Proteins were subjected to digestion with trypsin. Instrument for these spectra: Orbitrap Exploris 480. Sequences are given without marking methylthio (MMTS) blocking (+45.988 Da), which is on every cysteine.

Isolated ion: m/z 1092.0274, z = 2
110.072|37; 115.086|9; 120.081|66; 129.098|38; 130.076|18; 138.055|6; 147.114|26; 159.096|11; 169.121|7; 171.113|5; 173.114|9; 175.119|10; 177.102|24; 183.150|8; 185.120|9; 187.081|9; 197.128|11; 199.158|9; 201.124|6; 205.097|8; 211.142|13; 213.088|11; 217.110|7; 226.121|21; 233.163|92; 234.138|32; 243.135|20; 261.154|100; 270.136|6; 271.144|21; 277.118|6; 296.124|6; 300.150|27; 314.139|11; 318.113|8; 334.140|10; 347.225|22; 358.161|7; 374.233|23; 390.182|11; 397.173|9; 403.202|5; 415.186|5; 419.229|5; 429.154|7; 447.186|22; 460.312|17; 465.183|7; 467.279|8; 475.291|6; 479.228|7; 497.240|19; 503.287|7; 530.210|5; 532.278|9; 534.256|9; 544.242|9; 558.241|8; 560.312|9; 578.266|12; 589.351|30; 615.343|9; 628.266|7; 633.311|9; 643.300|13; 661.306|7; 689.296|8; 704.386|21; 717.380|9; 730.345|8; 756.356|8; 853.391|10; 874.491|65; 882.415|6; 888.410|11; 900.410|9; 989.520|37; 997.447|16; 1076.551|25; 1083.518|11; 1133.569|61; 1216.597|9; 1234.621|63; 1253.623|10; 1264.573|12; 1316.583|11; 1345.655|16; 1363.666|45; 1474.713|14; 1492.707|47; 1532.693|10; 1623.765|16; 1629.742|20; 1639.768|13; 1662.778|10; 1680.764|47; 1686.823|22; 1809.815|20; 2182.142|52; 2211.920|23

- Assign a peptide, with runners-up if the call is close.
  FIIEGMEETGSN(deam)GLDELISK, 99%

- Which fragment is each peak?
  m/z 120.08: immonium F
m/z 147.11: y1
m/z 171.11: int. GL
m/z 201.12: int. IS
m/z 233.16: a2
m/z 243.14: int. IE
m/z 318.11: int. EGM
m/z 347.23: y3
m/z 358.16: int. LDE
m/z 415.19: int. GLDE
m/z 460.31: y4
m/z 475.29: a4
m/z 503.29: b4
m/z 560.31: b5
m/z 589.35: y5
m/z 704.39: y6
m/z 874.49: y8
m/z 989.52: y9
m/z 1076.55: y10
m/z 1083.52: prec-NH3++
m/z 1133.57: y11
m/z 1216.60: y12-H2O
m/z 1234.62: y12
m/z 1345.66: y13-H2O
m/z 1363.67: y13
m/z 1474.71: y14-H2O
m/z 1492.71: y14
m/z 1623.77: y15
m/z 1662.78: y16-H2O
m/z 1680.76: y16
m/z 1809.82: y17